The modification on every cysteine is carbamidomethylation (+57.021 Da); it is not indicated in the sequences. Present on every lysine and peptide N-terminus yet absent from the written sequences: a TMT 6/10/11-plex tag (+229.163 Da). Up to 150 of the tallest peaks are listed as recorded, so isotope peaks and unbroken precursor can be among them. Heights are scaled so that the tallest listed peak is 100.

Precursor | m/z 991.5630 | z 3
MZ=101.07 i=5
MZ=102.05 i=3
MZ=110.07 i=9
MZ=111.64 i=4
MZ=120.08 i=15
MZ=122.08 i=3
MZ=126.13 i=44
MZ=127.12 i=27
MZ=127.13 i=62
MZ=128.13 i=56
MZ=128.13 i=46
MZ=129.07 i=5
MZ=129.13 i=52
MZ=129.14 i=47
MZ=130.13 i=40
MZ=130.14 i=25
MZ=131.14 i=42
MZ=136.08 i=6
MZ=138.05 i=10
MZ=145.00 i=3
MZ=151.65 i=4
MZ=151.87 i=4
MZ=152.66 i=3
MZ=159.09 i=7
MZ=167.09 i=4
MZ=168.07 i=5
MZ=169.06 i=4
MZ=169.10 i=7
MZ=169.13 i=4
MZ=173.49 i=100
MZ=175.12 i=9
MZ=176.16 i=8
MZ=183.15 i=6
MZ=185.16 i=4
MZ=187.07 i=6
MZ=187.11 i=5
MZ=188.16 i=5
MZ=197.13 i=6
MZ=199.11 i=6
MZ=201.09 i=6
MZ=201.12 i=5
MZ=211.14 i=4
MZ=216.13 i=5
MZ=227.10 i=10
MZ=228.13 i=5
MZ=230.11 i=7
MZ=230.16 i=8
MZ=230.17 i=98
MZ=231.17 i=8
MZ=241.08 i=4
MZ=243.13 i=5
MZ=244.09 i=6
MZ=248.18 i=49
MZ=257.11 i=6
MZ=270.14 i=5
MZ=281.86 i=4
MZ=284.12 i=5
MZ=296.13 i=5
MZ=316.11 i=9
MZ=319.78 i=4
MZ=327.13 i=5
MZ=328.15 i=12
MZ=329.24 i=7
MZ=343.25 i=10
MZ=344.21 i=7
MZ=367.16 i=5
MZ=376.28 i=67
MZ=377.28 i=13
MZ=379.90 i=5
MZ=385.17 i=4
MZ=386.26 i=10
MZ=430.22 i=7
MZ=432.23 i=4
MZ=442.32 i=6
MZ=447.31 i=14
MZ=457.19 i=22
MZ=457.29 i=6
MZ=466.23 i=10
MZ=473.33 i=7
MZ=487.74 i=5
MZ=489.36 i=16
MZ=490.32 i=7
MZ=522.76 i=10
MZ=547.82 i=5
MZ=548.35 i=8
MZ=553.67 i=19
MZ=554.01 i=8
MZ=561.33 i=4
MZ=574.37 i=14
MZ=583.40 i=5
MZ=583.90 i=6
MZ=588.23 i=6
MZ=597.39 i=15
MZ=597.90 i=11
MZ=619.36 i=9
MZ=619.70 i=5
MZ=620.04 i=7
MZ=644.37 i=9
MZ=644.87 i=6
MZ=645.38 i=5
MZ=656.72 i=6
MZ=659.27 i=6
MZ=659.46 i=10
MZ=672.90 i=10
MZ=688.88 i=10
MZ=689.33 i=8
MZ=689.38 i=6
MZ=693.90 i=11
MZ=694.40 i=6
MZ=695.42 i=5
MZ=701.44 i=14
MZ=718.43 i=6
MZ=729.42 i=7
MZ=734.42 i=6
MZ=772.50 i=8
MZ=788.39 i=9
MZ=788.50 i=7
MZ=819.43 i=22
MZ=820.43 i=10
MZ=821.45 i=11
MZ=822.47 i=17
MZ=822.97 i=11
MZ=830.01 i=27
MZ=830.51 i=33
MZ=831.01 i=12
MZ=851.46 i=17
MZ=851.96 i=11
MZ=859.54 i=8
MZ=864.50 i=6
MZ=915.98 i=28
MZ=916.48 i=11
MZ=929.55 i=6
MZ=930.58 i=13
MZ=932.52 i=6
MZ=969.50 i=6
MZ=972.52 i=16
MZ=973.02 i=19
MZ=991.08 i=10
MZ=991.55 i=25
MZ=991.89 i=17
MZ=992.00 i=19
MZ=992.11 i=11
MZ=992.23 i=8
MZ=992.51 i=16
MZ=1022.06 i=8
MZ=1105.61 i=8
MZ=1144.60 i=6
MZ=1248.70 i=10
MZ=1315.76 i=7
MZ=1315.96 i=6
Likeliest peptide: NLDTQKEVAEDELVAAEGLLK
Certainty: very high
Molecular formula: C122[13C]12H225N28[15N]3O43 | Monoisotopic mass: 2971.6686 Da | Precursor mass error: -0.5 ppm | Cleavages seen: 14 of 20 | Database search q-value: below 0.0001 | Observed mass: 2971.667 Da | Stretches of unproven order: D3-E7, E10-D11, G18-L19
Interpreted peaks: 101.07 Imm-Q | 102.05 Imm-E | 126.13 reporter | 127.12 reporter | 127.13 reporter | 128.13 reporter | 128.13 reporter | 129.13 reporter | 129.14 reporter | 130.13 reporter | 130.14 reporter | 131.14 reporter | 230.17 intact tag | 231.17 intact tag isotope | 344.21 b1 | 376.28 y1 | 377.28 y1 isotope | 457.29 b2 | 489.36 y2 | 644.37 b7++ | 644.87 b7++ isotope | 659.46 y4 | 693.90 b8++ | 694.40 b8++ isotope | 729.42 b9++ | 788.50 y5 | 851.46 b11++ | 851.96 b11++ isotope | 859.54 y6 | 915.98 b12++ | 916.48 b12++ isotope | 930.58 y7 | 972.52 b13++ | 973.02 b13++ isotope | 1022.06 b14++

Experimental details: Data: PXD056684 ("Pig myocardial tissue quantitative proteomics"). The sample derives from Sus scrofa domesticus. The sample: strain: Large White; material: myocardial tissue. Proteolytic enzyme: trypsin. Fragmentation was carried out by HCD, with Orbitrap Fusion as the instrument.